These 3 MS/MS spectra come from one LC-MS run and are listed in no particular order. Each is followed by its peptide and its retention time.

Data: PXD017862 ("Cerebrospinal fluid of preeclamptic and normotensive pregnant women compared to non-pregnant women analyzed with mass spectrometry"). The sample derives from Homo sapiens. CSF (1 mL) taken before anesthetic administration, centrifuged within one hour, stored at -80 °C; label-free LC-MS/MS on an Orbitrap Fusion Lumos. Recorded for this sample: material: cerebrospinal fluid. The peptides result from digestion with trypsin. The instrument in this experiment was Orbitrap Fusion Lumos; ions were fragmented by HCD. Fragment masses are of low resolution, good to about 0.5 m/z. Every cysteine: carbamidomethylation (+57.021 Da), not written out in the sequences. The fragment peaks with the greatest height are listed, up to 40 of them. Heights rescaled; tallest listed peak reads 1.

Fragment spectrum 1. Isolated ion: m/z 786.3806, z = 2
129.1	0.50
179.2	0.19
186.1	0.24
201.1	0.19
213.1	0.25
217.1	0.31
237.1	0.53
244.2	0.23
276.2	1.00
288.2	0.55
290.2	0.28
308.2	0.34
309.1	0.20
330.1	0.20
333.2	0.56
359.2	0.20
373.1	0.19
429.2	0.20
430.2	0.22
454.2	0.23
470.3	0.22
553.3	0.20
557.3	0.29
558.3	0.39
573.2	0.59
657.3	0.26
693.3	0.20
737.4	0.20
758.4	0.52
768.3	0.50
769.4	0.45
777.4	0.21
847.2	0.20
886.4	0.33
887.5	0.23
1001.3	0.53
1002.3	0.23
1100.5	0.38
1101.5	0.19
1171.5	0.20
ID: SEALAVDGAGKPGAEEA
Reliability: 99%
Other candidates: none found
Matched peaks: 201.1 -> y2-H2O | 217.1 -> b2 | 288.2 -> b3 | 330.1 -> y3-H2O | 373.1 -> a4 | 454.2 -> b5-H2O | 553.3 -> b6-H2O | 573.2 -> y6 | 758.4 -> y8 | 777.4 -> precursor-H2O++ | 886.4 -> y10 | 887.5 -> y10 13C | 1001.3 -> y11 | 1002.3 -> y11 13C | 1100.5 -> y12 | 1101.5 -> y12 13C | 1171.5 -> y13
tR = 23.8 min

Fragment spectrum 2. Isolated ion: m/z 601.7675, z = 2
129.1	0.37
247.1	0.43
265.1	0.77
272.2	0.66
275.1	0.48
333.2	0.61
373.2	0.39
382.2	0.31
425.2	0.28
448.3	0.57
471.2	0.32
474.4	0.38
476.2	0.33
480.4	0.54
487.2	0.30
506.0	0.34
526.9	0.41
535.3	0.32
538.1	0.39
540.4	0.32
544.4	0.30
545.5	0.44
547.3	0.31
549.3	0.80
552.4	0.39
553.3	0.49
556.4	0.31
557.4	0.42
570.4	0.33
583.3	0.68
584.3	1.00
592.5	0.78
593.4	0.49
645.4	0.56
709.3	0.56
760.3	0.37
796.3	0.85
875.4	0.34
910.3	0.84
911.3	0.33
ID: EPTDDGNTTPR
Reliability: 99%
Other candidates: none found
Matched peaks: 272.2 -> y2 | 373.2 -> y3 | 425.2 -> b4-H2O | 474.4 -> y4 | 592.5 -> precursor-H2O++ | 645.4 -> y6 | 760.3 -> y7 | 875.4 -> y8
tR = 5.7 min

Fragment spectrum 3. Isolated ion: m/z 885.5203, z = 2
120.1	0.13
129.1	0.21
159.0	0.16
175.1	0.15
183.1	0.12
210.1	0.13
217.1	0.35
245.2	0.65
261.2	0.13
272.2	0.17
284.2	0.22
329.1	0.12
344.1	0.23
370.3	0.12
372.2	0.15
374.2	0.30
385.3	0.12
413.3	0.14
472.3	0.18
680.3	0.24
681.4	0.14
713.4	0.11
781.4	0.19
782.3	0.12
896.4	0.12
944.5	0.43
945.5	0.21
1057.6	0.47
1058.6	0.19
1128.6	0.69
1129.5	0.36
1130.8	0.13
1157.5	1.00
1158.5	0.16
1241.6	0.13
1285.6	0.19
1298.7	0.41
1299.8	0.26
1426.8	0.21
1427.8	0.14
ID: PFVQGLALYTPVVLPR
Reliability: 99%
Other candidates: none found
Matched peaks: 120.1 -> imm. F | 175.1 -> y1 | 217.1 -> a2 | 245.2 -> b2 | 272.2 -> y2 | 344.1 -> b3 | 385.3 -> y3 | 472.3 -> b4 | 680.3 -> y6 | 681.4 -> y6 13C | 713.4 -> b7 | 781.4 -> y7 | 782.3 -> y7 13C | 944.5 -> y8 | 945.5 -> y8 13C | 1057.6 -> y9 | 1058.6 -> y9 13C | 1128.6 -> y10 | 1129.5 -> y10 13C | 1298.7 -> y12 | 1299.8 -> y12 13C | 1426.8 -> y13 | 1427.8 -> y13 13C
tR = 69.7 min